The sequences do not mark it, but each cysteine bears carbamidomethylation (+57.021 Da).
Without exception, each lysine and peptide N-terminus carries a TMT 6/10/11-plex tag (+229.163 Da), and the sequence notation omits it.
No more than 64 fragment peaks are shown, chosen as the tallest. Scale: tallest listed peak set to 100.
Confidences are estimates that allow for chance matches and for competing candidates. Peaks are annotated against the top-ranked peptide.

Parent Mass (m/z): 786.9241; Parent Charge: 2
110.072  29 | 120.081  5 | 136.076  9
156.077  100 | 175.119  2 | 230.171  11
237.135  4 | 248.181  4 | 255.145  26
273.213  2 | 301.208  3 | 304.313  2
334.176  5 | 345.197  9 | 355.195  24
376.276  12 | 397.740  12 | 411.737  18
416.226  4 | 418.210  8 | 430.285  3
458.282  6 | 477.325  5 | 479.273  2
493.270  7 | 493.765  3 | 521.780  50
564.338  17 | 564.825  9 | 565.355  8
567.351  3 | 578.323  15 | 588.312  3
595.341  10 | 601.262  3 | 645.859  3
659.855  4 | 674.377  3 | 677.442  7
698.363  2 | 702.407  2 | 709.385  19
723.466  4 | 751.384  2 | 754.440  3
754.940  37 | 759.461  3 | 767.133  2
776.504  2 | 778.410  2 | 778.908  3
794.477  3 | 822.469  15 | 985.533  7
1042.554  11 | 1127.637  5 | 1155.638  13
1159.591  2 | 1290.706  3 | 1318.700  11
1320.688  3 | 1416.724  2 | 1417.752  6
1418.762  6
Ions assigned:
ion	m/z
y1 +H	156.08
y2 +V	255.15
y3 +Y	418.21
y5 +GL	588.31
y6 +Y	751.38
b1 +D	345.20
b2 +I	458.28
b3 +H	595.34
b4 +N	709.39
b5 +I	822.47
b5++	411.74
b6 +Y	985.53
b6++	493.27
b7 +G	1042.55
b7++	521.78
b8 +L	1155.64
b8++	578.32
b9 +Y	1318.70
b9++	659.86
y2-H2O	237.14
a2	430.29
a3	567.35
a5	794.48
a8	1127.64
a9	1290.71
parent-NH3++	778.41
int IYG	334.18
imm H	110.07
imm Y	136.08
cleaved tag	230.17
parent-NH3++ 13C	778.91
Candidates:
1. DIHNIYGLYVH - very strong
Molecular formula: C71[13C]4H110N17[15N]O19; Monoisotopic mass: 1571.8299 Da; Precursor mass error: +2.4 ppm; Cleavages seen: 10 of 10; Precursor neutral mass: 1571.834 Da; Specificity: one end was not made by the enzyme

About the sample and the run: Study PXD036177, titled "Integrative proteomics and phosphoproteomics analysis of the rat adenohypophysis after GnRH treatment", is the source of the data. The sample was sourced from Rattus norvegicus. The peptides come from proteins digested with trypsin. Mass spectrometer Q Exactive HF, fragmentation HCD.